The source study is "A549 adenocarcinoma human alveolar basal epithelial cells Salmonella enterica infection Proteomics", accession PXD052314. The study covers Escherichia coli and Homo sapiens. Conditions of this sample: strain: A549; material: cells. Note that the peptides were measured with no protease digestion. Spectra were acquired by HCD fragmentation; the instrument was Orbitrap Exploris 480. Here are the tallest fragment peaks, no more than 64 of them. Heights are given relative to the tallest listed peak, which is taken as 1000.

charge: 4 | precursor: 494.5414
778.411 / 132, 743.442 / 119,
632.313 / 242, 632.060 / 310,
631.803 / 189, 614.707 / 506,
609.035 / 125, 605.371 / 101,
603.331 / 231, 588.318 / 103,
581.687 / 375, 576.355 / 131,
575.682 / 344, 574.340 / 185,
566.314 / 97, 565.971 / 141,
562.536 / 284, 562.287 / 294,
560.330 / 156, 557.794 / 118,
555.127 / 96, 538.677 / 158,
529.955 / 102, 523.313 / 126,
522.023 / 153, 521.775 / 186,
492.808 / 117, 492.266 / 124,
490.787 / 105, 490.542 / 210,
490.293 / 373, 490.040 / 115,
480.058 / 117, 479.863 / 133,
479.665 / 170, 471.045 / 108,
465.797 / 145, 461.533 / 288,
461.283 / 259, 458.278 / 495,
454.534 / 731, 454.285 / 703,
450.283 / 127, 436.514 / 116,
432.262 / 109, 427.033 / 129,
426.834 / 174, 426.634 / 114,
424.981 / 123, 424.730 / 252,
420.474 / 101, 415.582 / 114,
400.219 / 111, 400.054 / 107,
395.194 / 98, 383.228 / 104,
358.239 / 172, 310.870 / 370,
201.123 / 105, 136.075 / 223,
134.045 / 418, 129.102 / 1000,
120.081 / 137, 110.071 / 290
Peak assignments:
* 134.045 = y1
* 603.331 = y5
* 560.330 = y9++
* 492.808 = b8++
* 574.340 = b9++
* 383.228 = b9+++
* 415.582 = b10+++
* 458.278 = b11+++
* 538.677 = b13+++
* 581.687 = b14+++
* 614.707 = b15+++
* 490.040 = p-H2O++++
* 490.293 = p-NH3++++
* 136.075 = Imm-Y
* 490.542 = p-NH3++++ M+1
Best candidate: TRKVTNRKYPKLKEVD
Confidence in the match: 99%
Theoretical neutral mass: 1974.1374 Da
Precursor mass error: -0.5 ppm
Organism: Homo sapiens
Order not fixed by the main ion series: T1-R7, L12-K13